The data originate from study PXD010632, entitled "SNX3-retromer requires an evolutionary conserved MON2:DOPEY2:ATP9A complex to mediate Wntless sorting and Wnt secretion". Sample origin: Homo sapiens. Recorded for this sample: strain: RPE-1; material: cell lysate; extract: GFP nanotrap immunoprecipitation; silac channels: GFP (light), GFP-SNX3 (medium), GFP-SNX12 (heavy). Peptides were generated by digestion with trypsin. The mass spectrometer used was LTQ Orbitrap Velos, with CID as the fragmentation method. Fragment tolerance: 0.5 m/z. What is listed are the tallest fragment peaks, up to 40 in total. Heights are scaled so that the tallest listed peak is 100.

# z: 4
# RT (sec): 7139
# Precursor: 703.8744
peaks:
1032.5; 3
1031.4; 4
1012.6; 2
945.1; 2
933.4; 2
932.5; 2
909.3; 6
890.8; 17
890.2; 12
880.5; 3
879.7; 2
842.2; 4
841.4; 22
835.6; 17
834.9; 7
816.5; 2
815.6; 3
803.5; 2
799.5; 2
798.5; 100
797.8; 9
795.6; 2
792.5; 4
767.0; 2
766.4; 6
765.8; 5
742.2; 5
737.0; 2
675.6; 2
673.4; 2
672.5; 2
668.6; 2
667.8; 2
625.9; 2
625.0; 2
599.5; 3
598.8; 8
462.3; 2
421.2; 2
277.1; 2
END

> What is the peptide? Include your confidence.
SGFEPASLK[+8.0142]EEVGEEAIVELVENGK[+8.0142]K[+8.0142]
Est. probability: 0.99
Other possibilities: -

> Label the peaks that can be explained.
m/z 421.2: b4
m/z 742.2: y20 3+
m/z 798.5: y22 3+
m/z 803.5: y7
m/z 815.6: y15 2+
m/z 834.9: b16 2+
m/z 841.4: y23 3+
m/z 890.2: y24 3+
m/z 909.3: y25 3+
m/z 1031.4: y9
m/z 1032.5: y9 M+1

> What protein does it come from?
Myosin-9 (MYH9, P35579), residues 39 to 64.